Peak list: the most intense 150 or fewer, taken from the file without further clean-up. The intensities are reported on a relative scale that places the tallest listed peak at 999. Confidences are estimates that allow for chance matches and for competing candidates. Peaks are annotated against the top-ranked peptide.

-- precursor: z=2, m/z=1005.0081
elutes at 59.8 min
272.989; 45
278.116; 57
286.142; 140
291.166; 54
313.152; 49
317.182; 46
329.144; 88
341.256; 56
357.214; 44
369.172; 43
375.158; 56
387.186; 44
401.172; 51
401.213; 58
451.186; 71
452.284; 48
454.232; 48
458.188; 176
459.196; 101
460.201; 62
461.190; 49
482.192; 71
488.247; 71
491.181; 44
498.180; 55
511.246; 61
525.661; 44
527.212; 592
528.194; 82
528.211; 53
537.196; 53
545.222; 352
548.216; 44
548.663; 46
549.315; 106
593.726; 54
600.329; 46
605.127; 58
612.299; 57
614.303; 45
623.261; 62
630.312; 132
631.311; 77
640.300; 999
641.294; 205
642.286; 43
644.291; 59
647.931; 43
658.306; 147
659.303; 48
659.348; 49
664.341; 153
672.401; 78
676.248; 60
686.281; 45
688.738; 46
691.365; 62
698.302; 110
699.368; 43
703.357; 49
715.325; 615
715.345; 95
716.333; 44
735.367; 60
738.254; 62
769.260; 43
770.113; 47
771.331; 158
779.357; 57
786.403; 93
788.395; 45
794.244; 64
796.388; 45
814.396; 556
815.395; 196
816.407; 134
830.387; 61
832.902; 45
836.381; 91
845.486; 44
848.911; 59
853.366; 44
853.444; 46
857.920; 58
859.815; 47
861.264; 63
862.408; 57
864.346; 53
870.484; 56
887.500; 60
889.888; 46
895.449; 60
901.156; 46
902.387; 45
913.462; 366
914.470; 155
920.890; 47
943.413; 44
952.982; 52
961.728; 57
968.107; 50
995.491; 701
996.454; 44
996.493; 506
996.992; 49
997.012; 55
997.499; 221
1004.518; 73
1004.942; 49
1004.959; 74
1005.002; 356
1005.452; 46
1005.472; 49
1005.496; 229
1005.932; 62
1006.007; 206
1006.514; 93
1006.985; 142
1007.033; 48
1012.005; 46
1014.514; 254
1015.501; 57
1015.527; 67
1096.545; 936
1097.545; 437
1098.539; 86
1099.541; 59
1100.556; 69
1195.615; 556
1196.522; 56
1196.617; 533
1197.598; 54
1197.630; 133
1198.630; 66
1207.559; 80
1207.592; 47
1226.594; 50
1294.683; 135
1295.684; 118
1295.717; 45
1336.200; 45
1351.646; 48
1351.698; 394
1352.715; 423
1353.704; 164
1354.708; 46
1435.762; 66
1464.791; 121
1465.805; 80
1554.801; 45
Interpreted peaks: 549.315 [y4] | 664.341 [y5] | 995.491 [y8] | 1096.545 [y9] | 1195.615 [y10] | 1294.683 [y11] | 1351.698 [y12] | 1464.791 [y13] | 286.142 [b2] | 401.172 [b3] | 458.188 [b4] | 545.222 [b5] | 658.306 [b6] | 715.325 [b7] | 814.396 [b8] | 913.462 [b9] | 1014.514 [b10] | 853.444 [y16-H2O++] | 527.212 [b5-H2O] | 640.300 [b6-H2O] | 796.388 [b8-H2O] | 895.449 [b9-H2O] | 630.312 [a6] | 786.403 [a8] | 1005.002 [prec++] | 357.214 [int. SIGV] | 631.311 [a6 isotope] | 659.303 [b6 isotope] | 716.333 [b7 isotope] | 815.395 [b8 isotope] | 914.470 [b9 isotope] | 996.493 [y8 isotope] | 997.499 [y8 2nd isotope] | 1005.496 [prec++ isotope] | 1097.545 [y9 isotope] | 1098.539 [y9 2nd isotope] | 1099.541 [y9 3rd isotope] | 1196.617 [y10 isotope] | 1197.630 [y10 2nd isotope] | 1198.630 [y10 3rd isotope] | 1295.684 [y11 isotope] | 1465.805 [y13 isotope]
Possible peptides:
* (+57.02)-LDDGSIGVVTPYADQVFR (0.70)
Observed mass: 2008.002 Da

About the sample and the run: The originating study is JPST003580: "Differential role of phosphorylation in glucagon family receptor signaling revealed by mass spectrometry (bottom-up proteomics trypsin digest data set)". Species: Homo sapiens. Conditions of this sample: strain: FreeStyle 293-F; material: cells; treatment: glucagon (1-29); dose: 1 µM; time: 10 min. Digestion protease: trypsin.